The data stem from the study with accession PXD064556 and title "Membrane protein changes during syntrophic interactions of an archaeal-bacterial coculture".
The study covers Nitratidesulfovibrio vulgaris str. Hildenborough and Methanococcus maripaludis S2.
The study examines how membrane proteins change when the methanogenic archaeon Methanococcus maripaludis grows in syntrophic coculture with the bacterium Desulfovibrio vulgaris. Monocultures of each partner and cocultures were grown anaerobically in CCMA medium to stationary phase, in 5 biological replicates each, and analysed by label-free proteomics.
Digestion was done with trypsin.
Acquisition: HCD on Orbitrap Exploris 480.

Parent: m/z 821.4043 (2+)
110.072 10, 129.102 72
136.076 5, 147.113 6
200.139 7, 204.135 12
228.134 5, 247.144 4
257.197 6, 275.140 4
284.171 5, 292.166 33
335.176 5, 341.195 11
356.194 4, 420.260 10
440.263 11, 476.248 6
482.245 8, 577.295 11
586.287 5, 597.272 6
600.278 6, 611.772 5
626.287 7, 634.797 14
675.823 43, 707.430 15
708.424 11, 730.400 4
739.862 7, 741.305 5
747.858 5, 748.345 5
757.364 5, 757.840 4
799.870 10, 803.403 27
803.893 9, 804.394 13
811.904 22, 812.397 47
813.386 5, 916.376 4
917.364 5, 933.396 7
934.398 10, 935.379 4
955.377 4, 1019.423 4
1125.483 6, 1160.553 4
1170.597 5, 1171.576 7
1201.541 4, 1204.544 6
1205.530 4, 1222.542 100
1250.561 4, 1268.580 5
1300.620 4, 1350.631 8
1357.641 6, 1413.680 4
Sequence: YKKPGLNEDDFMGK (0.99)
Error: +4.4 ppm
Intensity explained: 58%
Cleavages seen: 10 of 13
Species: Methanococcus maripaludis
Residues the ladder does not order: G5-L6, N7-D9
Ion assignments: [(147.11, "y1"), (204.14, "y2"), (335.18, "y3"), (482.25, "y4"), (597.27, "y5"), (955.38, "y8"), (1125.48, "y10"), (1222.54, "y11"), (611.77, "y11^2"), (1350.63, "y12"), (675.82, "y12^2"), (739.86, "y13^2"), (292.17, "b2"), (420.26, "b3"), (1160.55, "b10"), (748.35, "b13^2"), (129.10, "y1-H2O"), (1204.54, "y11-H2O"), (1205.53, "y11-NH3"), (275.14, "b2-NH3"), (812.40, "p-H2O^2"), (200.14, "int(LN-CO)"), (228.13, "int(LN)"), (257.20, "int(KK)"), (136.08, "immonium Y")]